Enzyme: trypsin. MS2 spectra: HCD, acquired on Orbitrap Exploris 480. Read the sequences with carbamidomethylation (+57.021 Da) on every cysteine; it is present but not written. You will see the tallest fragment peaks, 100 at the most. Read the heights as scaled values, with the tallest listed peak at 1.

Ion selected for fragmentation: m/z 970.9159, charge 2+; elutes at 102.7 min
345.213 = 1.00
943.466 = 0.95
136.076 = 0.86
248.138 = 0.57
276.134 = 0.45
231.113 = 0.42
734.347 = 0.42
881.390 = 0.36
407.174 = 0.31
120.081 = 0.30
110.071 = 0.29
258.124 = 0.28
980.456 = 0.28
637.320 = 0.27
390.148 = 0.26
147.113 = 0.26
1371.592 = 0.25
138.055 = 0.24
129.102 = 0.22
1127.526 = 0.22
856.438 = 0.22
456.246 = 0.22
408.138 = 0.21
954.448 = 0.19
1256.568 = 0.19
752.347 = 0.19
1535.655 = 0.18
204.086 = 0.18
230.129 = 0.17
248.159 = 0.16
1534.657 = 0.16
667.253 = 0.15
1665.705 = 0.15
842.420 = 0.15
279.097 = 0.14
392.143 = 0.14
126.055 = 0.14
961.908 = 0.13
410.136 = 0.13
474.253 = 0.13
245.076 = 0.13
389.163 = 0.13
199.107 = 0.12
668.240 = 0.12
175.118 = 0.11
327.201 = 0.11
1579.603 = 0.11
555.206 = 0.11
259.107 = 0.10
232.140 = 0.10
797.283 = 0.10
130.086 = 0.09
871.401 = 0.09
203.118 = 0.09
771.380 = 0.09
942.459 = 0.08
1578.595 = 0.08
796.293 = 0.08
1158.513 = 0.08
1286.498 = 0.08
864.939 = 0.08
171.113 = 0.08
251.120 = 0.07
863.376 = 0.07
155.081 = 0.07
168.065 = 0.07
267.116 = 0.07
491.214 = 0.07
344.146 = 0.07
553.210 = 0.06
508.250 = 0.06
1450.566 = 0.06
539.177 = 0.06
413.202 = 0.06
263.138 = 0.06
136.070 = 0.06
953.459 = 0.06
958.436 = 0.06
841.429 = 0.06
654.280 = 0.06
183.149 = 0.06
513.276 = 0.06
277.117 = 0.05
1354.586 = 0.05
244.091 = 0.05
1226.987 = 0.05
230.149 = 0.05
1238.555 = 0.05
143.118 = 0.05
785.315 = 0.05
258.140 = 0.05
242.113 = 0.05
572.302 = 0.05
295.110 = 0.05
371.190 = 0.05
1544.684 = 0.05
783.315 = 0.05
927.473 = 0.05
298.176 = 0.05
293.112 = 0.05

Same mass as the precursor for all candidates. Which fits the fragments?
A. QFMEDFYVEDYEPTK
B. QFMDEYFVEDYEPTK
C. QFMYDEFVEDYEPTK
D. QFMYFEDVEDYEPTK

Answer: C (QFMYDEFVEDYEPTK).

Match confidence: 99%
Peak annotations:
F immonium	120.081
y1-H2O	129.102
y1-NH3	130.086
Y immonium	136.076
y1	147.113
int(PT-CO)	171.113
int(PT)	199.107
y2-H2O	230.149
int(DE)	245.076
a2	248.138
y2	248.159
b2-H2O	258.124
b2-NH3	259.107
int(MY-CO)	267.116
b2	276.134
int(EF)	277.117
int(YD)	279.097
int(YE)	293.112
int(MY)	295.110
y3-H2O	327.201
int(VED)	344.146
y3	345.213
b3-H2O	389.163
b3-NH3	390.148
int(DEF)	392.143
b3	407.174
int(YDE)	408.138
int(MYD)	410.136
y4-H2O	456.246
y4	474.253
int(DEFV)	491.214
int(MYDE)	539.177
b4-NH3	553.210
int(YDEF)	555.206
y5	637.320
b5-H2O	667.253
b5-NH3	668.240
y6	752.347
b6-H2O	796.293
b6-NH3	797.283
y7-H2O	863.376
y7	881.390
prec-H2O++	961.908
y8	980.456
y9	1127.526
y10-H2O	1238.555
y10	1256.568
b10-H2O	1286.498
y11	1371.592
y12	1534.657
y12 13C	1535.655
b12-H2O	1578.595
b12-NH3	1579.603
y13	1665.705